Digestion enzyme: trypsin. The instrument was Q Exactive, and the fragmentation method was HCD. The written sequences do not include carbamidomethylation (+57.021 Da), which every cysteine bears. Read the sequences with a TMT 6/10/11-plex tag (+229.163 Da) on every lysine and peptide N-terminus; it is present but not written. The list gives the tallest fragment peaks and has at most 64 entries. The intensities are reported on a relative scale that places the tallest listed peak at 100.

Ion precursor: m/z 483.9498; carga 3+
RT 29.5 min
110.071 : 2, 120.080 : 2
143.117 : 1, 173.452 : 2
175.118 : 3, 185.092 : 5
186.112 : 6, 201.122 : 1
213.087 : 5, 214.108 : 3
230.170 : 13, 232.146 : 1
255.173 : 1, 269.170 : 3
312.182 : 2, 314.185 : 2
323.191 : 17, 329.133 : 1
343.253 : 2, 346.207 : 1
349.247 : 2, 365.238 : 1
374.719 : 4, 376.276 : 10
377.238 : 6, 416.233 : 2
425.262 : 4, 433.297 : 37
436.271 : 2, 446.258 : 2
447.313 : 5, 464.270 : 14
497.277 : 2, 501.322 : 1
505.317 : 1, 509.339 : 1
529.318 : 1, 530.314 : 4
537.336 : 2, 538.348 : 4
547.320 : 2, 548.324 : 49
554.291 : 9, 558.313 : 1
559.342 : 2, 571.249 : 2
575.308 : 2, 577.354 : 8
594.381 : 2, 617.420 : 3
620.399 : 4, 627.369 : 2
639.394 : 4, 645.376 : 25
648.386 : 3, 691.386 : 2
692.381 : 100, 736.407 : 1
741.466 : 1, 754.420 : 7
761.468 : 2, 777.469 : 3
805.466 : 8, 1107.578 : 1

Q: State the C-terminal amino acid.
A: The residue is lysine (K).

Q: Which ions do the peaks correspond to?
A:
376.276	y(1)
433.297	y(2)
548.324	y(3)
645.376	y(4)
323.191	y(4)++
377.238	b(1)
464.270	b(2)
577.354	b(3)
692.381	b(4)
805.466	b(5)
530.314	y(3)-H2O
627.369	y(4)-H2O
314.185	y(4)-H2O++
446.258	b(2)-H2O
559.342	b(3)-H2O
349.247	a(1)
436.271	a(2)
777.469	a(5)
185.092	PD-CO internal
201.122	SI internal
213.087	PD internal
120.080	immonium F
230.170	cleaved tag

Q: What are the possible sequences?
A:
* FSIDLPDGK [99%]

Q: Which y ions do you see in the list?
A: y1, y2, y3 and y4.

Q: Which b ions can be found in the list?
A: b1, b2, b3, b4 and b5.

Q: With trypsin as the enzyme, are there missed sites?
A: Missed sites: 0.